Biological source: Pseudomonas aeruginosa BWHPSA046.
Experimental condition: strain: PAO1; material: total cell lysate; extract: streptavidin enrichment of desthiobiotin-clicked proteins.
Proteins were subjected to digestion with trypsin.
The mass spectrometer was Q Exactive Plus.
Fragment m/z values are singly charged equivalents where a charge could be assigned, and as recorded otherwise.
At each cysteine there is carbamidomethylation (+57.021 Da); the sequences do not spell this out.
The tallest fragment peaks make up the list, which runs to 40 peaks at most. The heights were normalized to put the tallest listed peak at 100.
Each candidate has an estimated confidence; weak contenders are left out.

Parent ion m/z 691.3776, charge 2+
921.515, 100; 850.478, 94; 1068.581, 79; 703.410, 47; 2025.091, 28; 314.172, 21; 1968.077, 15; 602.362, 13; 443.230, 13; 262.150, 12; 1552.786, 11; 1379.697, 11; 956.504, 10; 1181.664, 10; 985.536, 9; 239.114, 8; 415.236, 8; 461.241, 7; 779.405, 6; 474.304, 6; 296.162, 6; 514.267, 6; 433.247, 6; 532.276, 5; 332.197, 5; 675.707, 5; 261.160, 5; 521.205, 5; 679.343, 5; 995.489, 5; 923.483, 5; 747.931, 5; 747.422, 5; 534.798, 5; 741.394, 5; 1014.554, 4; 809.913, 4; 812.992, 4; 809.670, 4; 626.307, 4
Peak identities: {"474.304": "y_4", "602.362": "y_5 +Q", "703.410": "y_6 +T", "850.478": "y_7 +F", "921.515": "y_8 +A", "1068.581": "y_9 +F", "534.798": "y_9++", "1181.664": "y_10 +L", "314.172": "b_3 +EAL", "461.241": "b_4 +F", "532.276": "b_5 +A", "679.343": "b_6 +F", "296.162": "b_3-H2O", "443.230": "b_4-H2O", "514.267": "b_5-H2O", "433.247": "a_4", "261.160": "int(LF)", "332.197": "int(ALF)"}
Plausible peptides:
1. EALFAFTQTVVR | 0.99
Modified residues: none
Formula: C64H100N16O18
Monoisotopic mass: 1380.7402 Da
Precursor error: +0.4 ppm
Matched intensity: 71%
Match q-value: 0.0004
Observed mass: 1380.741 Da
Residues the ladder does not order: E1-A2, T9-R12